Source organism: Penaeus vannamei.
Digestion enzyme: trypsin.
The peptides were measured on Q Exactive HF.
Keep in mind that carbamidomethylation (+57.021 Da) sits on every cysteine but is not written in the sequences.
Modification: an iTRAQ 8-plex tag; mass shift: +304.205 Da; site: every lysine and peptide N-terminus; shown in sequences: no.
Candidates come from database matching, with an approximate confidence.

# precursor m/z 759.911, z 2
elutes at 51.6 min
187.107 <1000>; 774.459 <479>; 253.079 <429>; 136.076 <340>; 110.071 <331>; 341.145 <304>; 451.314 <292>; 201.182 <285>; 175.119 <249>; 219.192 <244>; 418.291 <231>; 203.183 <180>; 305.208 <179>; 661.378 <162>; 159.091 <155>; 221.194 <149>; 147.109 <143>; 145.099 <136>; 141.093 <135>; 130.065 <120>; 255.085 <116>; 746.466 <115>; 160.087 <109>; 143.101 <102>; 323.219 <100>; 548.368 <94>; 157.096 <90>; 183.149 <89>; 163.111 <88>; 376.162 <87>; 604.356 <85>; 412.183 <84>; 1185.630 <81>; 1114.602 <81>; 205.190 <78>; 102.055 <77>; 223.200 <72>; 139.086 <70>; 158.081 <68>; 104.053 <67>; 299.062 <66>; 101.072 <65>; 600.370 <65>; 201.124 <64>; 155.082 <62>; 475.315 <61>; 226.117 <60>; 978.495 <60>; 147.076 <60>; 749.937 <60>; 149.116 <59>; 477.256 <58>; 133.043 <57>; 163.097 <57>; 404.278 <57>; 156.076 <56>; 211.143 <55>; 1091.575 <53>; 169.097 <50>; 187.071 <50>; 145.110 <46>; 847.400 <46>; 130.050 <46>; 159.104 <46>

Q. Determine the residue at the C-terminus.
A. A, alanine.

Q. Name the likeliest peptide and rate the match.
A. LGEGLPGADAFPA
Confidence: 99%
Other possibilities: n/a

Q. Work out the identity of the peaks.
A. {"102.055": "imm. E", "169.097": "y2-H2O", "187.107": "y2", "226.117": "PGA internal", "341.145": "PGAD internal", "412.183": "PGADA internal", "418.291": "b1", "475.315": "b2", "604.356": "b3", "661.378": "b4", "746.466": "a5", "774.459": "b5", "1114.602": "b9", "1185.630": "b10"}

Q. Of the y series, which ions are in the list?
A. y2.

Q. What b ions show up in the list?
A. b1, b2, b3, b4, b5, b9 and b10.